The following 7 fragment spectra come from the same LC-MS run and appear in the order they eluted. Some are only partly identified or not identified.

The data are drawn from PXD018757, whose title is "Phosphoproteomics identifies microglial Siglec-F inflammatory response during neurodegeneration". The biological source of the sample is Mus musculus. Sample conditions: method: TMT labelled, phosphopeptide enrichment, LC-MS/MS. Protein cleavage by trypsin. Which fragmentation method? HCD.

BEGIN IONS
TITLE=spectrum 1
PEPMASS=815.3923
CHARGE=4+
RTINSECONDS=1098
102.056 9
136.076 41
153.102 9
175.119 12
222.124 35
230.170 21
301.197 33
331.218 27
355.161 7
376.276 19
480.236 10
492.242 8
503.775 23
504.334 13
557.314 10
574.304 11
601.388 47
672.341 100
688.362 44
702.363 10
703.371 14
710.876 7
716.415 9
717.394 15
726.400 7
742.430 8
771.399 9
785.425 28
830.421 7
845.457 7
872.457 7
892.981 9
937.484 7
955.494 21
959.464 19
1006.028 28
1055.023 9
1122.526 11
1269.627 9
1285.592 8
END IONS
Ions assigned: 175.12 -> y1 +R, 492.24 -> y4 +TSE, 688.36 -> y6 +PV, 1055.02 -> y16++, 331.22 -> b1 +(tmt)-T, 557.31 -> b3 +PE, 672.34 -> b4 +D, 785.43 -> b5 +I, 872.46 -> b6 +S, 771.40 -> y7-H3PO4, 1269.63 -> y11-H3PO4, 892.98 -> y14-H3PO4++, 1006.03 -> y16-H3PO4++, 1285.59 -> y20-NH3++, 955.49 -> b7-H3PO4, 742.43 -> PEGTK(tmt) internal, 102.06 -> imm. E, 230.17 -> tag ion
Match: (tmt)-TPEDIST(ph)PPEGTK(tmt)PC(cam)LQT(ph)PVTSER, good, 95%
PTMs: a TMT 6/10/11-plex tag on the N-terminus, phosphorylation on T7, a TMT 6/10/11-plex tag on K13, carbamidomethylation on C15 and phosphorylation on T18; Calculated monoisotopic mass: 3257.5334 Da; Source protein: Ankyrin-2 (Ank2, Q8C8R3)

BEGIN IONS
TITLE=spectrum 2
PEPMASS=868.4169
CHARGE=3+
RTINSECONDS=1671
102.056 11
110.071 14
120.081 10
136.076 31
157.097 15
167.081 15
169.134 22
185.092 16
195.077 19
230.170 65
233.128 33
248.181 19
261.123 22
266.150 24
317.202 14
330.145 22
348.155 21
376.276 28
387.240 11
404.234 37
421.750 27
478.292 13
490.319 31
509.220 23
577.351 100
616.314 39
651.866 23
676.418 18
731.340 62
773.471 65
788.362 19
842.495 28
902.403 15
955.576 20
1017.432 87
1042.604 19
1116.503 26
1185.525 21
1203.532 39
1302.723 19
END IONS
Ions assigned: 376.28 -> y1 +K(tmt), 490.32 -> y2 +N, 577.35 -> y3 +S, 676.42 -> y4 +V, 773.47 -> y5 +P, 387.24 -> y5++, 317.20 -> b1 +(tmt)-S, 404.23 -> b2 +S, 616.31 -> b4 +PD, 731.34 -> b5 +D, 788.36 -> b6 +G, 902.40 -> b7 +N, 1017.43 -> b8 +D, 1116.50 -> b9 +V, 1203.53 -> b10 +S, 842.50 -> y6-H3PO4, 421.75 -> y6-H3PO4++, 955.58 -> y7-H3PO4, 478.29 -> y7-H3PO4++, 1042.60 -> y8-H3PO4, 1302.72 -> y10-H3PO4, 651.87 -> y10-H3PO4++, 1185.53 -> b10-H2O, 157.10 -> SP-CO internal, 167.08 -> SP-H2O internal, 185.09 -> SP internal, 233.13 -> PY-CO internal, 261.12 -> PY internal, 330.15 -> SPY-H2O internal, 348.16 -> SPY internal, 136.08 -> imm. Y, 230.17 -> tag ion
Match: (tmt)-SSPDDGNDVSPYSLS(ph)PVSNK(tmt), firm, 99%
PTMs: a TMT 6/10/11-plex tag on the N-terminus, phosphorylation on S15 and a TMT 6/10/11-plex tag on K20; Calculated monoisotopic mass: 2602.2206 Da; Source protein: Fizzy-related protein homolog (Fzr1, Q9R1K5)

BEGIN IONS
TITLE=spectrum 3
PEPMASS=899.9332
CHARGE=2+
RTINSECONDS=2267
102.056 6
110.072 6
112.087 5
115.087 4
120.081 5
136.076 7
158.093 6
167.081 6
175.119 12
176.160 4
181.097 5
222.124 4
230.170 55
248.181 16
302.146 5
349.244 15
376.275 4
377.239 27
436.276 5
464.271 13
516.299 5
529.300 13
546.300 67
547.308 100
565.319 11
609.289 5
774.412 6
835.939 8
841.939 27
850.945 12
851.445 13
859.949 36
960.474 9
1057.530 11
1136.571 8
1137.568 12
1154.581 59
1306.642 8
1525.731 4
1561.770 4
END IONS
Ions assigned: 175.12 -> y1 +R, 546.30 -> y6, 774.41 -> y8 +LD, 960.47 -> y10 +GE, 1057.53 -> y11 +P, 1154.58 -> y12 +P, 377.24 -> b1 +(tmt)-F, 464.27 -> b2 +S, 158.09 -> y1-NH3, 302.15 -> y3-NH3, 1136.57 -> y12-H2O, 547.31 -> b3-H3PO4, 349.24 -> a1, 436.28 -> a2, 850.95 -> precursor-H3PO4++, 609.29 -> PPGELD internal, 102.06 -> imm. E, 112.09 -> imm. R-NH3, 120.08 -> imm. F, 230.17 -> tag ion, 851.45 -> precursor-H3PO4++ isotope
Match: (tmt)-FST(ph)PPGELDGGISGR, firm, 99%
PTMs: a TMT 6/10/11-plex tag on the N-terminus and phosphorylation on T3; Calculated monoisotopic mass: 1797.8501 Da; Source protein: BCL11 transcription factor A (Bcl11a, Q9QYE3)

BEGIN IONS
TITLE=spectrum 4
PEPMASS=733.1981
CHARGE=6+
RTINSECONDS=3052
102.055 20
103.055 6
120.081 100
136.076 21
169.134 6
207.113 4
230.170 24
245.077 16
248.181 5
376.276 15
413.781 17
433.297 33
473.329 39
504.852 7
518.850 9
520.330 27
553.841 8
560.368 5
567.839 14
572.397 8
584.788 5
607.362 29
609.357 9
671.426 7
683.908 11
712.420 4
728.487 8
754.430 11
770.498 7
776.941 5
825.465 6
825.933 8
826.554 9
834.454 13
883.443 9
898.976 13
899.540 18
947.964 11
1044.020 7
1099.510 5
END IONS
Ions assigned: 376.28 -> y1 +K(tmt), 433.30 -> y2 +G, 520.33 -> y3 +S, 607.36 -> y4 +S, 754.43 -> y5 +F, 825.47 -> y6 +A, 567.84 -> b6++, 825.93 -> b11++, 883.44 -> b12++ +D, 947.96 -> b13++ +E, 826.55 -> b4-H3PO4, 413.78 -> b4-H3PO4++, 518.85 -> b6-H3PO4++, 609.36 -> b7-H2O++, 683.91 -> b9-H3PO4++, 712.42 -> b10-H3PO4++, 776.94 -> b11-H3PO4++, 834.45 -> b12-H3PO4++, 898.98 -> b13-H3PO4++, 245.08 -> ED internal, 102.06 -> imm. E, 120.08 -> imm. F, 136.08 -> imm. Y, 230.17 -> tag ion
Match: (tmt)-VK(tmt)AS(ph)PITNDGEDEFVPSDGLDK(tmt)DEY(ph)AFSSGK(tmt), fair, 65%; alternatively (tmt)-VK(tmt)AS(ph)PITNDGEDEFVPS(ph)DGLDK(tmt)DEYAFSSGK(tmt), speculative, 20%
Positional isomers that this scan does not fully resolve.
Source protein: DNA topoisomerase 2-beta (Top2b, Q64511)

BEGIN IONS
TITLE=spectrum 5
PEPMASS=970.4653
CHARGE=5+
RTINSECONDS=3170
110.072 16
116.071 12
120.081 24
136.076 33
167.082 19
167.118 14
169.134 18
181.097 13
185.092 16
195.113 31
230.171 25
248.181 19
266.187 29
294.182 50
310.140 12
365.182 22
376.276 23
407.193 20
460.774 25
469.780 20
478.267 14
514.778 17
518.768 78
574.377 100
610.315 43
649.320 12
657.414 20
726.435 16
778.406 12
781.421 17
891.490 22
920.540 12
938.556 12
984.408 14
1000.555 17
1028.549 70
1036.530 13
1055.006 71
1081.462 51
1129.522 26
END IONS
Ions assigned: 376.28 -> y1 +K(tmt), 574.38 -> y3 +PT, 1036.53 -> y7, 518.77 -> y7++, 610.32 -> b4, 778.41 -> b6 +PA, 891.49 -> b7 +L, 1028.55 -> b8 +H, 514.78 -> b8++, 781.42 -> b13++, 1055.01 -> b18++, 657.41 -> y4-H3PO4, 938.56 -> y7-H3PO4, 469.78 -> y7-H3PO4++, 1000.56 -> a8, 167.08 -> PS-H2O internal, 167.12 -> PP-CO internal, 185.09 -> PS internal, 195.11 -> PP internal, 294.18 -> PPV internal, 310.14 -> DPP internal, 407.19 -> PPPD internal, 649.32 -> PPPDLE internal, 110.07 -> imm. H, 120.08 -> imm. F, 136.08 -> imm. Y, 230.17 -> tag ion
Match: (tmt)-EGGHPALHPPPELC(cam)SQGDPPVPS(ph)PPPDLESYFTPPST(ph)PTK(tmt), tentative, 60%; alternatively (tmt)-EGGHPALHPPPELC(cam)SQGDPPVPSPPPDLES(ph)YFTPPST(ph)PTK(tmt), speculative, 10%; alternatively (tmt)-EGGHPALHPPPELC(cam)SQGDPPVPSPPPDLESY(ph)FTPPST(ph)PTK(tmt), speculative, 10%; alternatively (tmt)-EGGHPALHPPPELC(cam)SQGDPPVPSPPPDLESYFT(ph)PPST(ph)PTK(tmt), speculative, 5%
Positional isomers that this scan does not fully resolve.
Source protein: NAC-alpha domain-containing protein 1 (Nacad, Q5SWP3)

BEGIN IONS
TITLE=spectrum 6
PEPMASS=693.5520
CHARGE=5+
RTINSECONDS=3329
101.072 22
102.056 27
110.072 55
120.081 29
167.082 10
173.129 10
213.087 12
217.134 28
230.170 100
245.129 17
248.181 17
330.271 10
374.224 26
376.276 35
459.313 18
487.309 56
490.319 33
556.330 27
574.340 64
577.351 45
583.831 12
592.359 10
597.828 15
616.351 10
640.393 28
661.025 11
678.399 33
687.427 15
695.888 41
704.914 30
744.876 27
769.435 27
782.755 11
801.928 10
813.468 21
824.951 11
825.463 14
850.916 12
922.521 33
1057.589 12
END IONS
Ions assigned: 376.28 -> y1 +K(tmt), 490.32 -> y2 +N, 577.35 -> y3 +S, 678.40 -> y4 +T, 825.46 -> y5 +F, 922.52 -> y6 +P, 640.39 -> y7++ +K(tmt), 704.91 -> y8++ +E, 769.44 -> y9++ +E, 374.22 -> b2 +(tmt)-SG, 487.31 -> b3 +I, 574.34 -> b4 +S, 687.43 -> b5 +L, 824.95 -> y10-NH3++, 556.33 -> b4-H2O, 813.47 -> b7-H3PO4, 1057.59 -> b9-H3PO4, 597.83 -> b10-H3PO4++, 744.88 -> b12-H3PO4++, 850.92 -> b14-H3PO4++, 459.31 -> a3, 213.09 -> PD internal, 217.13 -> PF-CO internal, 245.13 -> PF internal, 616.35 -> EEK(tmt) internal, 101.07 -> imm. Q, 102.06 -> imm. E, 110.07 -> imm. H, 120.08 -> imm. F, 230.17 -> tag ion
Match: (tmt)-SGISLGS(ph)PFHLT(ph)PDQEEK(tmt)PFTSNK(tmt), firm, 99%
PTMs: a TMT 6/10/11-plex tag on the N-terminus, phosphorylation on S7, phosphorylation on T12, a TMT 6/10/11-plex tag on K18 and a TMT 6/10/11-plex tag on K24; Calculated monoisotopic mass: 3462.7082 Da; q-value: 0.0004; Source protein: Adenomatous polyposis coli protein (Apc, Q61315)

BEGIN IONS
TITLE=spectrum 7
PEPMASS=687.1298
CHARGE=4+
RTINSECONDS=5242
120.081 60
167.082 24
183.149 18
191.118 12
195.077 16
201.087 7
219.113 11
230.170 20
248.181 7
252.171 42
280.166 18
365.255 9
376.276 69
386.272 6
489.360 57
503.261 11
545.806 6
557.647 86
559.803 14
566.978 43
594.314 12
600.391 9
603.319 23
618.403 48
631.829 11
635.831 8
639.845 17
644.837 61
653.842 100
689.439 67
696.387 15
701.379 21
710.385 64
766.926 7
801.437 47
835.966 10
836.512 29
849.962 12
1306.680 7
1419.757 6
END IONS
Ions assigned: 376.28 -> y1 +K(tmt), 489.36 -> y2 +L, 618.40 -> y3 +E, 689.44 -> y4 +A, 836.51 -> y5 +F, 386.27 -> b1 +(tmt)-R, 503.26 -> b6++, 559.80 -> b7++ +L, 603.32 -> b8++ +S, 1306.68 -> b9 +T, 653.84 -> b9++, 1419.76 -> b10 +I, 710.39 -> b10++, 766.93 -> b11++ +I, 600.39 -> y3-H2O, 594.31 -> b8-H2O++, 644.84 -> b9-H2O++, 701.38 -> b10-H2O++, 801.44 -> b12-H3PO4++, 849.96 -> b13-H3PO4++, 191.12 -> FA-CO internal, 201.09 -> AE internal, 219.11 -> FA internal, 120.08 -> imm. F, 230.17 -> tag ion
Match: (tmt)-RPFSQC(cam)LSTIIS(ph)PLFAELK(tmt), firm, 99%
PTMs: a TMT 6/10/11-plex tag on the N-terminus, carbamidomethylation on C6, phosphorylation on S12 and a TMT 6/10/11-plex tag on K19; Calculated monoisotopic mass: 2744.4742 Da; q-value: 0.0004; Source protein: Serine/threonine-protein kinase 24 (Stk24, Q99KH8)